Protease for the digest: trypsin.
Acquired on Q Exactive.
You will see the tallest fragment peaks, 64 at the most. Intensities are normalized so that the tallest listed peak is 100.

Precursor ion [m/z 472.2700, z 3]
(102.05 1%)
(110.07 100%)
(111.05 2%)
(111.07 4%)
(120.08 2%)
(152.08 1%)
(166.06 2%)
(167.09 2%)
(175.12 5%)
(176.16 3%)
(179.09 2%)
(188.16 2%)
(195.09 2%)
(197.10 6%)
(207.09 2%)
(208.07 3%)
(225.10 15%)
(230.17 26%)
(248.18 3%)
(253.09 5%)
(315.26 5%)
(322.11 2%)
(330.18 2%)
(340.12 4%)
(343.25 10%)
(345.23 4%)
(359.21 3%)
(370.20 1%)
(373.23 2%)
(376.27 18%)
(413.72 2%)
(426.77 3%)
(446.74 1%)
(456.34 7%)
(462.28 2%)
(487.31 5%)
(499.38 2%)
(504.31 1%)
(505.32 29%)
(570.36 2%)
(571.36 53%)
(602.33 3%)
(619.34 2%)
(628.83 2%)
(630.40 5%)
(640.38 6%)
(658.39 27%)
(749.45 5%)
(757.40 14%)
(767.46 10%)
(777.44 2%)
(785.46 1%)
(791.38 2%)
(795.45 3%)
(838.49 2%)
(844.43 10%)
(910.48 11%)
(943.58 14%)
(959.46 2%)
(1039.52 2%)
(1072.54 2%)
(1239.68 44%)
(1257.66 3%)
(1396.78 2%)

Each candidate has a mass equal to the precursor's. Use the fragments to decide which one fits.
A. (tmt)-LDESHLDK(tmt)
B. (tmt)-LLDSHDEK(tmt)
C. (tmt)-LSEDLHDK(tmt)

Answer: B
Matches among the b and y ions: 4 for A, 13 for B and 4 for C.

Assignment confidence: 99%
Interpreted peaks:
mz,ion
102.05,Imm-E
110.07,Imm-H
111.07,Imm-H 13C
197.10,internal SH-CO
207.09,internal SH-H2O
225.10,internal SH
230.17,intact tag
253.09,internal HD
315.26,a1
322.11,internal DSH-H2O
340.12,internal DSH
343.25,b1
370.20,y4-H2O++
376.27,y1
413.72,y5-H2O++
446.74,b6-H2O++
456.34,b2
487.31,y2-H2O
505.32,y2
571.36,b3
602.33,y3-H2O
630.40,a4
640.38,b4-H2O
658.39,b4
757.40,y4
767.46,a5
777.44,b5-H2O
795.45,b5
844.43,y5
910.48,b6
959.46,y6
1039.52,b7
1072.54,y7